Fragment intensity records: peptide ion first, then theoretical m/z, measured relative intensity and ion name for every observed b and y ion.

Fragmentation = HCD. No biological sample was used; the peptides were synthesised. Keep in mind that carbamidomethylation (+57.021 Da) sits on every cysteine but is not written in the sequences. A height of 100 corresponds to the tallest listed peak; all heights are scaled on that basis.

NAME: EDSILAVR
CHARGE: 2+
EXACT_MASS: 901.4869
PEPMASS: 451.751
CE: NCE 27
m/z,I,ion
175.119,11,y1
229.658,1,y4^2
245.077,7,b2
274.187,13,y2
286.200,1,y5^2
332.109,6,b3
345.224,60,y3
458.309,100,y4
571.393,10,y5
658.425,22,y6
773.452,4,y7

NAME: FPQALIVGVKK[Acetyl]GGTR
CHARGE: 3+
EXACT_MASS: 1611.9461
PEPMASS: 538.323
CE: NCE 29
m/z,I,ion
245.128,13,b2
280.661,3,y5^2
344.709,10,y6^2
373.187,7,b3
390.210,20,y4
394.243,3,y7^2
422.754,20,y8^2
444.224,7,b4
472.288,27,y9^2
528.830,23,y10^2
557.308,7,b5
560.315,27,y5
585.372,37,y11^2
620.890,97,y12^2
670.392,7,b6
684.920,100,y13^2
688.410,20,y6
733.446,50,y14^2
787.478,3,y7
826.482,3,b8
844.500,27,y8
943.568,17,y9
1056.652,7,y10

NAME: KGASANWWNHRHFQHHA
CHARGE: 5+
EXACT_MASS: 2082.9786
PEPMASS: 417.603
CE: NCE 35
m/z,I,ion
186.124,13,b2
227.114,100,y2
257.161,22,b3
265.140,1,b6^2
320.154,4,y5^2
344.193,55,b4
357.178,4,y8^3
358.180,2,b7^2
364.173,19,y3
388.683,6,y6^2
395.192,11,y9^3
415.230,35,b5
451.219,2,b8^2
457.219,22,y10^3
466.734,8,y7^2
492.231,5,y4
519.245,10,y11^3
529.273,14,b6
535.263,19,y8^2
557.259,7,y12^3
592.284,31,y9^2
639.300,6,y5
685.324,23,y10^2
776.359,6,y6
929.443,2,b15^2

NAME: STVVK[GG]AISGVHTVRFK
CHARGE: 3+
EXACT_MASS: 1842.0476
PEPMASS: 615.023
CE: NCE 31
m/z,I,ion
147.113,13,y1
189.087,28,b2
288.155,19,b3
387.224,5,b4
394.232,16,y6^2
450.282,3,y3
472.277,6,y8^2
515.793,20,y9^2
549.351,6,y4
572.335,18,y10^2
597.336,10,b11^2
607.854,67,y11^2
629.362,3,b5
650.398,15,y5
700.399,15,b6
728.923,100,y12^2
778.457,85,y13^2
787.457,16,y6
827.991,45,y14^2
943.547,8,y8
1143.663,7,y10
1214.700,10,y11

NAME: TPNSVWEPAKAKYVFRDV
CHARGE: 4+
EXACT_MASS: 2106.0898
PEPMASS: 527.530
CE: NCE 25
m/z,I,ion
199.108,11,b2
431.915,50,y11^3
499.251,14,b5
536.283,18,y4
536.956,11,y13^3
563.324,7,y9^2
569.979,7,y14^3
598.843,7,y10^2
598.989,11,y15^3
635.351,7,y5
637.004,21,y16^3
647.369,100,y11^2
655.349,4,b12^2
669.355,18,y17^3
685.330,14,b6
711.891,11,y12^2
798.414,4,y6
804.930,11,y13^2
814.373,7,b7

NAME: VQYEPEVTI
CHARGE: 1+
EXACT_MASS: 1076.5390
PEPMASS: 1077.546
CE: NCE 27
m/z,I,ion
228.134,27,b2
233.150,2,y2
332.218,5,y3
391.198,17,b3
520.240,23,b4
558.313,100,y5
617.293,2,b5
687.356,5,y6
746.336,12,b6
845.404,24,b7
850.419,4,y7
946.452,7,b8